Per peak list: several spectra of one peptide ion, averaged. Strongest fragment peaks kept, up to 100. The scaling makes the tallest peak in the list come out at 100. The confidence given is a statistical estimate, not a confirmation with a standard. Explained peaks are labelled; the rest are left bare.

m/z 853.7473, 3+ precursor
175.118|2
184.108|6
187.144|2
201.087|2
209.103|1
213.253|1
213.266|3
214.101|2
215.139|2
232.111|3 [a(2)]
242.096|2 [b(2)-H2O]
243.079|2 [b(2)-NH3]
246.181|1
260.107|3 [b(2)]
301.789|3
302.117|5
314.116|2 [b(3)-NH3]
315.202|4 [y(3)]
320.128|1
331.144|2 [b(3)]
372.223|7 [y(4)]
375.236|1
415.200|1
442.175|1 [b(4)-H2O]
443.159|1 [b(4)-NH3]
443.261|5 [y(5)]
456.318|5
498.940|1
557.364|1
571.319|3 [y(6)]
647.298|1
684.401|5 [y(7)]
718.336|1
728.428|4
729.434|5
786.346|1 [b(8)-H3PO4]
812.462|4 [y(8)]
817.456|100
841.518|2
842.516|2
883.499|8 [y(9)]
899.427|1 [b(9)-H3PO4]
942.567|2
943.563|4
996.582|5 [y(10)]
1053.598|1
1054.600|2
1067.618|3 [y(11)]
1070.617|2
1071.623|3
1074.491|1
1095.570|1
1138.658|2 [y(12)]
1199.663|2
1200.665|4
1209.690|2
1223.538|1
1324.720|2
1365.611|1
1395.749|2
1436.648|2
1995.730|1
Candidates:
1. QMAES[Phospho]GVTLHADTAALAQLQAGPAK, possible, 40%
2. QMAESGVTLHADT[Phospho]AALAQLQAGPAK, unlikely, 35%
3. QMAESGVT[Phospho]LHADTAALAQLQAGPAK, unlikely, 25%
The fragments leave the site open.

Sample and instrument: Material from Escherichia coli was analysed. These are HCD spectra.